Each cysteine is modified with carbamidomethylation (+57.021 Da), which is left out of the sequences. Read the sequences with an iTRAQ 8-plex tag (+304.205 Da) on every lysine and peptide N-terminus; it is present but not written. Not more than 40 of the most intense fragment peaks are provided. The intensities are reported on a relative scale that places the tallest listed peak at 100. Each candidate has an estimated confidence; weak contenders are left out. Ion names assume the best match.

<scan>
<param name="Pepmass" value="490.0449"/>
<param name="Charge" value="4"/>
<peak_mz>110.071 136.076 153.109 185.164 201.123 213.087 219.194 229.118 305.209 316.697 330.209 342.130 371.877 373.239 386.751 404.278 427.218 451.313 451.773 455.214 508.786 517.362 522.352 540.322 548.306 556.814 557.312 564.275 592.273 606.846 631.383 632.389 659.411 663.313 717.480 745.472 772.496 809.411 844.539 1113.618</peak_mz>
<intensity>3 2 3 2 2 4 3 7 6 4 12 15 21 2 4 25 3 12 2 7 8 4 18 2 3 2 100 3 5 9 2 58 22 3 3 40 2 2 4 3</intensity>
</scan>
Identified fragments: 451.313: y(1) | 522.352: y(2) | 659.411: y(3) | 330.209: y(3) 2+ | 772.496: y(4) | 386.751: y(4) 2+ | 508.786: y(6) 2+ | 1113.618: y(7) | 557.312: y(7) 2+ | 371.877: y(7) 3+ | 606.846: y(8) 2+ | 404.278: b(1) | 517.362: b(2) | 632.389: b(3) | 745.472: b(4) | 844.539: b(5) | 548.306: y(7)-H2O 2+ | 717.480: a(4) | 201.123: LD-CO internal | 213.087: PD internal | 229.118: LD internal | 342.130: PDE internal | 455.214: PDEI internal | 592.273: PDEIH internal | 110.071: H immonium | 305.209: cleaved tag
First choice: VLDLVPDEIHAK
Confidence: 99%
Runners-up: -
PTMs: only the fixed ones; Chemical formula: C75[13C]14H149N21[15N]2O25; Theoretical neutral mass: 1956.1505 Da; Error: -0.0 ppm; Backbone bonds with an ion: 10 of 11; From protein: Fructose-1,6-bisphosphatase, cytosolic (PTTT1_LOCUS35815, A0A8J9SRN0); Location: 55-66

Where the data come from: The sample derives from Phaeodactylum tricornutum. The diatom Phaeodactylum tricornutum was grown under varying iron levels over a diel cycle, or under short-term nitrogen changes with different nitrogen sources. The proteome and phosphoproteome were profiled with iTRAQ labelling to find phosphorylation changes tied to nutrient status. Protein digestion was performed with trypsin. MS/MS acquired on LTQ Orbitrap Velos.